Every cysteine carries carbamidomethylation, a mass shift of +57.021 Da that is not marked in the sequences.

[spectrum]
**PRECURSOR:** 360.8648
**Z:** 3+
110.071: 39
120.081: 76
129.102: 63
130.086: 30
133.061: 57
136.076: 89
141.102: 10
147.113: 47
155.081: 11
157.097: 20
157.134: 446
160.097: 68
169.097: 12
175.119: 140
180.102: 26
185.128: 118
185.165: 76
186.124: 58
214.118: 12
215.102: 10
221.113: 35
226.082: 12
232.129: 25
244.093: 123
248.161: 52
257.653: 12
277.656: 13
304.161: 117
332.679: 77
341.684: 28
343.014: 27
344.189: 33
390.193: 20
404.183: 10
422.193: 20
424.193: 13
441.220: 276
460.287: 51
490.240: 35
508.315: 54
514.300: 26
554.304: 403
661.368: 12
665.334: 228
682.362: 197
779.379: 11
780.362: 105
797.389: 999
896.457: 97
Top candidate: IADVLGAEHR
Probability: 25%
Neutral mass: 1079.573 Da
Peak assignments: 175.12 y1 | 441.22 y3 | 221.11 y3^2 | 682.36 y6 | 341.68 y6^2 | 896.46 y8 | 185.13 b2 | 424.19 y3-NH3 | 665.33 y6-NH3 | 332.68 y6-H2O^2 | 157.13 a2 | 110.07 Imm-H

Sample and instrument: enzyme=trypsin. The instrument in this experiment was Orbitrap Fusion Lumos. These are deconvoluted peaks, so an ion of higher charge, the precursor included, can appear at its 1+ m/z.